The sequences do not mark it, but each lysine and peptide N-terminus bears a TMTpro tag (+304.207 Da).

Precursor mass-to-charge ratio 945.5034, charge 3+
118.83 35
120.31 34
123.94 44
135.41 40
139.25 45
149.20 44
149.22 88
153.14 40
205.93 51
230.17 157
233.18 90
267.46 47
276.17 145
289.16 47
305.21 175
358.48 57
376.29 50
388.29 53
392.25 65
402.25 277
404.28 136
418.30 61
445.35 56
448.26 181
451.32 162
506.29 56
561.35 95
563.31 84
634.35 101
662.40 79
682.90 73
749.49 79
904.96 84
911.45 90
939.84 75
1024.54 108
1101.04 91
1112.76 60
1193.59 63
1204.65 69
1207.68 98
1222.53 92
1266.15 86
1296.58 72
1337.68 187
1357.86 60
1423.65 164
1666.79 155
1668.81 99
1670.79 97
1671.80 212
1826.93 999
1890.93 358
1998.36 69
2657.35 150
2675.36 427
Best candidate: SNGAYNIFANDRESIENLAK
Reliability: 0.90
Mods: only the fixed ones | Precursor error: +1.0 ppm | Matched intensity: 16% | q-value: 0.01 | From protein: Nidogen-1 (Nid1, P10493) | Location: 232-251 | Observed mass: 2833.488 Da | Residues whose order the peaks leave open: Y5-N6, F8-R12, E13-E16, N17-A19
Ion assignments: 451.32 -> y1 | 749.49 -> y4 | 1207.68 -> y8 | 392.25 -> b1 | 506.29 -> b2 | 563.31 -> b3 | 634.35 -> b4 | 911.45 -> b6 | 1024.54 -> b7 | 939.84 -> precursor-NH3^3 | 305.21 -> whole tag

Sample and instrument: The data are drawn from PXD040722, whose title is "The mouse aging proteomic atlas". The sample was prepared from Mus musculus. Conditions of this sample: strain: C57BL/6J; genotype: wild type; mixed in run: ages 6, 15, 24 and 30 months. Enzyme: trypsin. Instrument = Orbitrap Fusion Lumos.